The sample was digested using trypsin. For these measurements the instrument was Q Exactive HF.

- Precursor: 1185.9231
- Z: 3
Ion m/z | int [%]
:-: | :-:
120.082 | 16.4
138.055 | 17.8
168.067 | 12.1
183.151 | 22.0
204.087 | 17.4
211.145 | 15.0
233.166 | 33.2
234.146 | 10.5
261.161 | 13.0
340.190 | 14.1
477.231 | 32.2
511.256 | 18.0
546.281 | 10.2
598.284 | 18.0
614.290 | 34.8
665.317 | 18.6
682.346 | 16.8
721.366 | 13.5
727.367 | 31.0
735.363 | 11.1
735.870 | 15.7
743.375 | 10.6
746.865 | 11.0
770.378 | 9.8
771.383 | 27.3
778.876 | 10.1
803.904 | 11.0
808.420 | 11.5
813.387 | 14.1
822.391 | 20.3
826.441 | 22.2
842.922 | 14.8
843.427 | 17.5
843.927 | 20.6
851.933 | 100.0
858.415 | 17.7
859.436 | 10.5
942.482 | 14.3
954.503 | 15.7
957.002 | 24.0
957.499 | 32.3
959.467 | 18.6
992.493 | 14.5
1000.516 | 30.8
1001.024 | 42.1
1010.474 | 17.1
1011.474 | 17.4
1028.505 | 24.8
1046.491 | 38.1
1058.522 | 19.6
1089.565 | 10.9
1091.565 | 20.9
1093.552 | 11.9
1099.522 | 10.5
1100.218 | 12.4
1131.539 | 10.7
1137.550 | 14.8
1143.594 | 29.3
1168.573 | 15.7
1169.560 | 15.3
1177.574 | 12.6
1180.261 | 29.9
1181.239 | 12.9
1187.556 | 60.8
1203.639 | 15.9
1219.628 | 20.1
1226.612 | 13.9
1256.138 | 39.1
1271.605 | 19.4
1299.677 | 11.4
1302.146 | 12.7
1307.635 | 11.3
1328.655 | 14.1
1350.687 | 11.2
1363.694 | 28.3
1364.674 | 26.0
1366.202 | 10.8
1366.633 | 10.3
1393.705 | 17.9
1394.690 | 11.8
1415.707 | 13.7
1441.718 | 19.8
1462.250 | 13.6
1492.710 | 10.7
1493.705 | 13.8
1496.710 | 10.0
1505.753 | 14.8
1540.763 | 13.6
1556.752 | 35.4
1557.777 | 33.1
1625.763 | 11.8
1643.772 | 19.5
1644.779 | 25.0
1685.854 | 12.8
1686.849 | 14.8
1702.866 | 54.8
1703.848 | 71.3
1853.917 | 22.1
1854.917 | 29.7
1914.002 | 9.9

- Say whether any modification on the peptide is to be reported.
  No reportable modification.

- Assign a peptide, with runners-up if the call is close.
  FLSAQSHSTSPQGLDSPLPLEGSGAHQVLHNESK
Probability correct: 99%

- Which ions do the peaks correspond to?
  y2 234.146, y4 477.231, y5 614.290, y6 727.367, y7 826.441, y8 954.503, y9 1091.565, y9++ 546.281, y11 1219.628, y13 1363.694, y13++ 682.346, y14 1492.710, y14++ 746.865, y16 1702.866, y16++ 851.933, y18++ 957.002, y19++ 1000.516, b2 261.161, b7 771.383, b8 858.415, b9 959.467, b10 1046.491, b12 1271.605, b14 1441.718, b14++ 721.366, b15 1556.752, b15++ 778.876, b16 1643.772, b16++ 822.391, b18 1853.917, y16-NH3 1685.854, y16-H2O++ 842.922, y16-NH3++ 843.427, y29-NH3++ 1496.710, b16-H2O 1625.763, b16-H2O++ 813.387, a2 233.166, parent-NH3+++ 1180.261, internal PL-CO 183.151, internal PL 211.145, internal PLE 340.190, internal PQGLD 511.256, internal PQGLDS 598.284, immonium F 120.082, y16-NH3++ isotope 843.927, y18++ isotope 957.499, y19++ isotope 1001.024, y14 isotope 1493.705, b16 isotope 1644.779, y16-NH3 isotope 1686.849, b18 isotope 1854.917

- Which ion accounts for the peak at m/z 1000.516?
  m/z 1000.516: y19++, the last 19 residues (SPLPLEGSGAHQVLHNESK), charge 2+.

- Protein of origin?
  Protein FAM83H (FAM83H, Q6ZRV2), residues 835 to 868.

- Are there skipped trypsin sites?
  There are none.

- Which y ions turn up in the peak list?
  y2, y4, y5, y6, y7, y8, y9, y11, y13, y14, y16, y18 and y19.